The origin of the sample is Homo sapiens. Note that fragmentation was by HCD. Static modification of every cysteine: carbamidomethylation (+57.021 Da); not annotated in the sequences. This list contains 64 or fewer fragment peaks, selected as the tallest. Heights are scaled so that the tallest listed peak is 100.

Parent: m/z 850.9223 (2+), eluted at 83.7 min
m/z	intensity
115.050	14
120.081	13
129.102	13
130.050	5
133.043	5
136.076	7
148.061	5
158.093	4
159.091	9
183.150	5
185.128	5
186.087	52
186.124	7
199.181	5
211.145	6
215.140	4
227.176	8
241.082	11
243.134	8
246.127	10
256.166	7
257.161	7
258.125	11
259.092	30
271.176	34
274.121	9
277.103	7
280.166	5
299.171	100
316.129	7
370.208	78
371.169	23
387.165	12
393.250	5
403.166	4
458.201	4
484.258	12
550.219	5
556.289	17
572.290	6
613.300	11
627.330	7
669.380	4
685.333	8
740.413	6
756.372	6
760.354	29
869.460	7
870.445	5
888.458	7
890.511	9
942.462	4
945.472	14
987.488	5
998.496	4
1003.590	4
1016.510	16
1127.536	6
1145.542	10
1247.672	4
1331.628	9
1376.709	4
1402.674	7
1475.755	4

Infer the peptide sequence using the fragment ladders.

The precursor ion at m/z 850.9223 carries charge 2+, so its neutral mass is 1699.830 Da.

y series, read from the C-terminus, starting from water plus a proton (19.018):
y1 148.061: +129.043 = E
y2 277.103: +129.042 = E
y4 550.219: +273.116 = a gap consistent with C(+57.02) + L/I, or S + W
y6 760.354: +210.135 = a gap consistent with L/I + P
y7 888.458: +128.104 = K
y8 945.472: +57.014 = G
y9 1016.510: +71.038 = A
y10 1145.542: +129.032 = E
y11 1331.628: +186.086 = W
y12 1402.674: +71.046 = A
Going from the last y ion to the whole peptide (MH+): 298.16 = an unresolved gap

b ladder (N-terminus first), start = proton (1.007):
b? 115.050: +114.043 = tentatively N, or G + G
b? 186.087: +71.037 = A
b? 299.171: +113.084 = L/I
b? 370.208: +71.037 = A
b? 556.289: +186.081 = W
b? 685.333: +129.044 = E
b? 756.372: +71.039 = A

So far the sequence reads [114.043 Da]ALAWEAGK[210.135 Da][273.116 Da]EE, with masses in place of the unread parts. Mass does not tell L from I, so L stands for either.

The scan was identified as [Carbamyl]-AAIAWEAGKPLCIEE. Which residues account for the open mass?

[Carbamyl]-A weighs 114.043, for the gap of 114.043.
PL weighs 210.137, for the gap of 210.135.
C[Carbamidomethyl]I weighs 273.115, for the gap of 273.116.
Its calculated mass is 1699.824 Da, and the precursor gives 1699.830.

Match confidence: 0.99
Assigned peaks:
- 115.050: b1
- 130.050: y1-H2O
- 133.043: immonium C(cam)
- 148.061: y1
- 158.093: a2
- 159.091: immonium W
- 183.150: internal PL-CO
- 185.128: internal AI
- 186.087: b2
- 186.124: internal GK
- 211.145: internal PL
- 215.140: internal IE-CO
- 243.134: internal IE
- 246.127: internal LC-CO
- 256.166: internal AIA
- 257.161: internal AGK
- 258.125: internal AW
- 259.092: y2-H2O
- 271.176: a3
- 274.121: internal LC
- 277.103: y2
- 299.171: b3
- 316.129: internal WE
- 370.208: b4
- 387.165: internal AWE
- 403.166: internal CIE
- 458.201: internal AWEA
- 484.258: internal PLCI
- 550.219: y4
- 556.289: b5
- 613.300: internal PLCIE
- 685.333: b6
- 756.372: b7
- 760.354: y6
- 870.445: y7-H2O
- 888.458: y7
- 945.472: y8
- 998.496: y9-H2O
- 1016.510: y9
- 1127.536: y10-H2O
- 1145.542: y10
- 1331.628: y11
- 1402.674: y12